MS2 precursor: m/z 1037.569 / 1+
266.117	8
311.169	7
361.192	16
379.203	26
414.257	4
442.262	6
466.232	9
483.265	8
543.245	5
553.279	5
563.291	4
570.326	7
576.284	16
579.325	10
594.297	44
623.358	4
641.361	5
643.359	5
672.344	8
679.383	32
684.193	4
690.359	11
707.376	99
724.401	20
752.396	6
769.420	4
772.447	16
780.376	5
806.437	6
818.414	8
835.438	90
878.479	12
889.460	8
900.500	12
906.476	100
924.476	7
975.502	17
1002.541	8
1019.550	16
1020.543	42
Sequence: HQLSQLQAL
Reliability: secure
Mods: none; Protein match: TLE family member 5 (TLE5, Q08117); Taxon: Homo sapiens; Residues whose order the peaks leave open: none
Marked peaks:
* 772.45 = y7
* 900.50 = y8
* 266.12 = b2
* 379.20 = b3
* 466.23 = b4
* 594.30 = b5
* 707.38 = b6
* 835.44 = b7
* 906.48 = b8
* 641.36 = y6-18
* 576.28 = b5-18
* 690.36 = b6-17
* 818.41 = b7-17
* 889.46 = b8-17
* 679.38 = a6
* 878.48 = a8
* 1019.55 = precursor-18
* 1020.54 = precursor-17
* 442.26 = internal LSQL

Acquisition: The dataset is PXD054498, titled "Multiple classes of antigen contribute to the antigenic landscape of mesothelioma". This one is from Homo sapiens. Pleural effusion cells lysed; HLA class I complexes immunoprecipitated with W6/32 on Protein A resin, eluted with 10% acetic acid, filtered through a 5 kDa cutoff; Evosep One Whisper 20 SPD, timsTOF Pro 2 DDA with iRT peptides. Experimental condition: material: pleural effusion cells; clinical group: epithelioid malignant pleural mesothelioma; extract: HLA class I peptides (W6/32 immunoprecipitation). No enzymatic digestion preceded the measurement of these peptides. Note that the instrument was Bruker Daltonics timsTOF series.